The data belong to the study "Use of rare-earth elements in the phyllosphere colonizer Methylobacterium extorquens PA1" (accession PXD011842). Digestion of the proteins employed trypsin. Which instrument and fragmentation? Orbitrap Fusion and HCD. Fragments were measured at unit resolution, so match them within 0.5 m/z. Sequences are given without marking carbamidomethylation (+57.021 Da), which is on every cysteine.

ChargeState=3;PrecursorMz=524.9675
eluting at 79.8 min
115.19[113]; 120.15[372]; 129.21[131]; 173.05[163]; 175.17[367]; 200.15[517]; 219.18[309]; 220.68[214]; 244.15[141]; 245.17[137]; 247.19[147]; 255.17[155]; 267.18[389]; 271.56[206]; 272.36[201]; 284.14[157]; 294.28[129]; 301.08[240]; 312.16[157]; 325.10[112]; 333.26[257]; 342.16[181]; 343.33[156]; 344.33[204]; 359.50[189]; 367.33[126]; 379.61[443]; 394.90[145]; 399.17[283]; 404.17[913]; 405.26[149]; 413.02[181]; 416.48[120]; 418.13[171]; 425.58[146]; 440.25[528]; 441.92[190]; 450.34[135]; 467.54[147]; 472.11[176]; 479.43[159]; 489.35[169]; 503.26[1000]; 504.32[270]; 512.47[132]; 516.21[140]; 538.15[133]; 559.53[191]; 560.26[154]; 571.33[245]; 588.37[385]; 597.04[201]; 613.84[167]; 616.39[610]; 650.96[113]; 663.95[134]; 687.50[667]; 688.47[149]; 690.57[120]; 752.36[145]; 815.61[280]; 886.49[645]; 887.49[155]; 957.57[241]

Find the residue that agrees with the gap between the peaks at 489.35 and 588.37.
The gap comes to 99.02. The residue that fits is valine (V), residue mass 99.07.

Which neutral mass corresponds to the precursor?
A neutral mass of 1571.881 Da follows from (m/z − 1.00728) × 3.

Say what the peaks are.
mz,ion
120.15,immonium F
175.17,y1
219.18,a2
244.15,y2-H2O
247.19,b2
333.26,y3
344.33,y7²⁺ or b7²⁺
379.61,b8²⁺
404.17,y4
405.26,y4 13C
479.43,b10²⁺
489.35,b5
503.26,y5
504.32,y5 13C
571.33,b6-NH3
588.37,b6
616.39,y6
663.95,y14²⁺
687.50,y7
688.47,y7 13C
815.61,y8
886.49,b9 or y9
957.57,b10

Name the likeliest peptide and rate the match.
VFGGQVVAQALVAASR
Reliability: 99%

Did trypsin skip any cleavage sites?
Missed cleavages: none.